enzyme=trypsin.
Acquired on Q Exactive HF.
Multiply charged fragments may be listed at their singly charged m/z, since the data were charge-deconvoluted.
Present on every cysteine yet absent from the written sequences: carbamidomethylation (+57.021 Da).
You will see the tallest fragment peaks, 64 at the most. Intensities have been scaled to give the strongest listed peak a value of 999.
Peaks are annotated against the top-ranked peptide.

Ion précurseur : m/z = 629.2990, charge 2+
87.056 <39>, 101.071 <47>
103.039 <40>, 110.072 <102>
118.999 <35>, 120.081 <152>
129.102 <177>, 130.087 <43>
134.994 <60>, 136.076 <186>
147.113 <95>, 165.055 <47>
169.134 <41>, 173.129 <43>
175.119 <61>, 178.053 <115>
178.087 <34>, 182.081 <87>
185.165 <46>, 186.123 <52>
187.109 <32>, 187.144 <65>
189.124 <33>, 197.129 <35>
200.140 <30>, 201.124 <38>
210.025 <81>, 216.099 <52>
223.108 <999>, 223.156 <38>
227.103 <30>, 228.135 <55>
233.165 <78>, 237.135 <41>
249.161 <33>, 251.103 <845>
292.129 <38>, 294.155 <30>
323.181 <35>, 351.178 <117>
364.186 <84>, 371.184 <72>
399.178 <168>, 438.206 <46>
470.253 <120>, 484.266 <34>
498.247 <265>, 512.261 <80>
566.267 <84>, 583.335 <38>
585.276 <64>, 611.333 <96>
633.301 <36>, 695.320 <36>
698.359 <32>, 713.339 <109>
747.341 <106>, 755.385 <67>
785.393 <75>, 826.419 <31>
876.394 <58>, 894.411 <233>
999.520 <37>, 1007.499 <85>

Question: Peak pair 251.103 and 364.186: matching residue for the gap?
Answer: The gap equals 113.083 and corresponds to leucine or isoleucine (L/I), which has a residue mass of 113.084.

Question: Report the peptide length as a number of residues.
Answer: 11 residues in total.

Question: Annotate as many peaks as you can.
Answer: 101.071 (Imm-Q) | 110.072 (Imm-H) | 120.081 (Imm-F) | 136.076 (Imm-Y) | 182.081 (y1) | 187.109 (int. VS) | 216.099 (int. SQ) | 223.108 (a2) | 237.135 (int. HV) | 251.103 (b2) | 292.129 (y2-H2O) | 294.155 (int. GHV) | 351.178 (int. GGHV) | 364.186 (b3) | 399.178 (int. FGGH) | 633.301 (y5) | 747.341 (y7) | 876.394 (y8-H2O) | 894.411 (y8) | 1007.499 (y9)

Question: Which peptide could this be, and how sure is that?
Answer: SYIFGGHVSQY
Confidence: 99%

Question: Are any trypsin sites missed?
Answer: No.